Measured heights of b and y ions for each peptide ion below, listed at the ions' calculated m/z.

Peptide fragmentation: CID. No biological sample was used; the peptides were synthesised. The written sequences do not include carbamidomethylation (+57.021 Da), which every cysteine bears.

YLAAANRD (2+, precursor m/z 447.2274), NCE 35
134.04	1	y1
277.15	42	b2
290.15	1	y2
348.19	17	b3
380.71	19	b7 2+
404.19	11	y3
419.23	15	b4
475.23	17	y4
490.27	6	b5
546.26	26	y5
604.31	5	b6
617.30	100	y6
760.41	1	b7

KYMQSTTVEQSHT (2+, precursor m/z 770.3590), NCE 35
257.12	8	y2
292.17	8	b2
344.16	10	y3
423.21	15	b3
451.71	3	y8 2+
472.22	18	y4
534.76	6	b9 2+
551.26	10	b4
559.26	3	y10 2+
601.26	53	y5
624.78	10	y11 2+
638.30	8	b5
642.30	2	b11 2+
700.33	23	y6
706.31	23	y12 2+
710.83	100	b12 2+
739.34	55	b6
801.37	31	y7
840.39	10	b7
902.42	29	y8
939.46	50	b8
989.45	56	y9
1068.50	44	b9
1117.51	24	y10
1196.56	37	b10
1248.55	53	y11
1283.59	37	b11
1411.62	31	y12

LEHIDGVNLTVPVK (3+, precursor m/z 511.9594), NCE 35
243.13	2	b2
272.18	2	y5 2+
328.72	8	y6 2+
343.23	24	y3
380.19	2	b3
382.70	12	b7 2+
385.74	45	y7 2+
439.72	23	b8 2+
442.30	41	y4
493.28	3	b4
496.26	31	b9 2+
543.35	100	y5
546.79	17	b10 2+
577.84	2	y11 2+
596.32	5	b11 2+
608.30	5	b5
646.37	1	y12 2+
656.43	28	y6
665.33	4	b6
694.38	4	b13 2+
764.39	45	b7
770.48	22	y7
878.44	19	b8
991.52	2	b9

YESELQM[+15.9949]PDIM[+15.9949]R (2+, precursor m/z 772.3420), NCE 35
293.11	6	b2
322.15	4	y2
380.15	4	b3
435.24	7	y3
461.71	2	y7 2+
509.19	5	b4
518.25	5	y8 2+
550.27	2	y4
622.27	8	b5
626.29	23	y10 2+
647.32	100	y5
750.33	15	b6
794.35	44	y6
897.37	36	b7
922.41	36	y7
1035.50	16	y8
1109.45	3	b9
1164.54	4	y9
1222.53	5	b10
1251.57	10	y10
1369.57	3	b11

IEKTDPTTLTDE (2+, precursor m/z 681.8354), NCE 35
243.13	13	b2
263.09	19	y2
342.68	2	b6 2+
364.14	29	y3
371.23	5	b3
443.73	2	b8 2+
472.28	11	b4
477.22	36	y4
500.27	5	b9 2+
550.80	36	b10 2+
560.77	8	y10 2+
578.27	26	y5
587.30	100	b5
608.31	99	b11 2+
625.29	27	y11 2+
776.37	90	y7
785.40	28	b7
886.45	52	b8
891.39	13	y8
992.44	30	y9
999.54	88	b9
1100.58	36	b10
1120.54	48	y10
1215.61	10	b11
1249.58	7	y11

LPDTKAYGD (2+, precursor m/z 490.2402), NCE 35
191.07	1	y2
211.14	4	b2
326.17	2	b3
354.13	1	y3
385.17	1	y7 2+
395.21	4	b7 2+
423.72	9	b8 2+
425.17	4	y4
433.70	100	y8 2+
553.26	2	y5
626.35	1	b6
654.31	4	y6
769.34	16	y7
789.41	2	b7
866.39	9	y8

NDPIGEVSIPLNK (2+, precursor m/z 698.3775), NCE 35
230.08	2	b2
261.16	3	y2
327.13	2	b3
440.21	3	b4
471.29	98	y4
497.24	3	b5
584.38	100	y5
626.28	13	b6
641.36	3	y12 2+
671.41	25	y6
725.35	13	b7
770.48	16	y7
812.38	6	b8
899.52	4	y8
925.46	34	b9
956.54	17	y9
1069.63	2	y10
1135.60	2	b11
1166.68	12	y11
1249.64	2	b12

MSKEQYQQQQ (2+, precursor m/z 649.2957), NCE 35
219.08	2	b2
275.14	28	y2
347.17	16	b3
403.19	40	y3
476.22	31	b4
512.23	9	b8 2+
531.25	67	y4
540.26	15	y8 2+
576.26	24	b9 2+
583.78	11	y9 2+
604.28	84	b5
694.32	81	y5
767.34	100	b6
822.37	15	y6
895.40	76	b7
951.42	31	y7
1023.46	59	b8
1079.51	10	y8
1151.52	64	b9
1166.54	5	y9

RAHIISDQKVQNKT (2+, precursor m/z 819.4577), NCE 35
478.29	3	b4
490.26	3	y4
525.30	1	b9 2+
574.83	2	b10 2+
580.82	4	y10 2+
589.33	8	y5
591.37	8	b5
638.86	8	b11 2+
678.40	5	b6
695.88	17	b12 2+
705.89	2	y12 2+
717.43	2	y6
741.41	2	y13 2+
759.93	100	b13 2+
793.43	43	b7
845.48	12	y7
921.49	5	b8
960.51	1	y8
1047.54	3	y9
1049.59	11	b9
1148.65	16	b10
1160.63	3	y10
1276.71	9	b11
1390.76	2	b12

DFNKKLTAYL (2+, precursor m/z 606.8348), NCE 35
263.10	11	b2
295.17	28	y2
366.20	3	y3
377.15	4	b3
418.77	1	y7 2+
424.24	2	b7 2+
459.76	2	b8 2+
467.25	10	y4
475.79	33	y8 2+
505.24	7	b4
541.29	25	b9 2+
549.32	100	y9 2+
580.33	6	y5
633.34	5	b5
708.43	20	y6
746.42	16	b6
836.52	13	y7
847.47	14	b7
918.50	31	b8
950.57	11	y8
1081.57	4	b9

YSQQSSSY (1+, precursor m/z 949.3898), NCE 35
379.16	15	b3
443.18	2	y4
507.22	76	b4
571.24	45	y5
594.25	80	b5
681.28	100	b6
699.29	48	y6
768.32	100	b7
786.33	27	y7

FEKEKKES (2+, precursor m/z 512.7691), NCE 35
235.09	2	y2
277.12	17	b2
363.19	14	y3
374.71	54	y6 2+
395.73	7	b6 2+
405.21	10	b3
439.23	14	y7 2+
460.25	100	b7 2+
491.28	22	y4
534.26	15	b4
620.33	16	y5
662.35	12	b5
748.42	53	y6
790.45	18	b6

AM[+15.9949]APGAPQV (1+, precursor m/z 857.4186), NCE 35
343.20	32	y3
414.23	2	y4
444.19	3	b5
515.23	62	b6
568.31	100	y6
612.28	2	b7
639.35	31	y7
740.34	18	b8

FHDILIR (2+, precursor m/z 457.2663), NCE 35
175.12	4	y1
257.13	7	b4 2+
257.69	1	y4 2+
285.13	68	b2
288.20	3	y2
383.73	59	y6 2+
400.16	12	b3
401.29	9	y3
513.25	3	b4
514.37	16	y4
626.33	3	b5
629.40	100	y5
739.41	4	b6
766.46	2	y6